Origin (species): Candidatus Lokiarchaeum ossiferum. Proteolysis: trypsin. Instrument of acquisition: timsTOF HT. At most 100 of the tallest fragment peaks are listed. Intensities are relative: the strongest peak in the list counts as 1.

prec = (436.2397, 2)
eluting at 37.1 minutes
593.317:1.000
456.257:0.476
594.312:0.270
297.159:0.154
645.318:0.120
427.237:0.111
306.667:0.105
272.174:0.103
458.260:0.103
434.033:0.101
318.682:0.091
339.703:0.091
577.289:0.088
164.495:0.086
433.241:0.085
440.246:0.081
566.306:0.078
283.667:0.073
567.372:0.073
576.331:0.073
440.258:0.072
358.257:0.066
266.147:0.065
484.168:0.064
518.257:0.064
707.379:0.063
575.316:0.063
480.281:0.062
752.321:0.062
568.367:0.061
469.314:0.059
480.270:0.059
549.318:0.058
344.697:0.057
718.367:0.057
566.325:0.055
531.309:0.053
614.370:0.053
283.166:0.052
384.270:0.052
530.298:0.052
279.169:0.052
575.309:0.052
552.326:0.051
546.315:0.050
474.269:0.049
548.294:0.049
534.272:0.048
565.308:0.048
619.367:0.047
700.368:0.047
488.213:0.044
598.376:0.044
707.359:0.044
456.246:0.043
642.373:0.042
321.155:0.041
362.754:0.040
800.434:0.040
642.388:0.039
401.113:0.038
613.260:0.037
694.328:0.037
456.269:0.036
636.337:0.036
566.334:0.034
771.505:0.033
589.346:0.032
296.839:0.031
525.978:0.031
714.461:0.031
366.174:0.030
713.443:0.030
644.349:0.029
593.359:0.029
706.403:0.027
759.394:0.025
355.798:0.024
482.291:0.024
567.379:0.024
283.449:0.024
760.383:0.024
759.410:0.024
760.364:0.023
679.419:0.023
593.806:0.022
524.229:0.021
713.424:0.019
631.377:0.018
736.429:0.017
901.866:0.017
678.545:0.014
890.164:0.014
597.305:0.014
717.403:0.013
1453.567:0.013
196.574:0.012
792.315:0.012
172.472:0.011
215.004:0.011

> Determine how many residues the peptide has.
Residue count: 7.

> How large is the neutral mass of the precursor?
Multiplying (m/z − 1.00728) by 2 gives a neutral mass of 870.465 Da.

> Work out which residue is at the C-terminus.
It is phenylalanine (F).

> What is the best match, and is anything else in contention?
ARLDHLF
Confidence: strong, 95%
Could also be: none

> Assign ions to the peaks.
- y2, 279.169
- y5, 644.349
- y6, 800.434
- b4, 456.257
- b5, 593.317
- b5^2, 297.159
- b6, 706.403
- b5-H2O, 575.309
- b6-H2O^2, 344.697
- prec-H2O^2, 427.237
- int. LDH, 366.174

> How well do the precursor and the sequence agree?
Calculation gives m/z 436.2429, hence an error of -7.3 ppm.

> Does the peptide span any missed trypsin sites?
Cleavage did not occur after R2; the total is 1.

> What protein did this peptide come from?
Tetratricopeptide repeat protein (NEF87_003964, A0ABY6HVZ0), residues 619 to 625.

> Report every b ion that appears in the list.
b4, b5 and b6.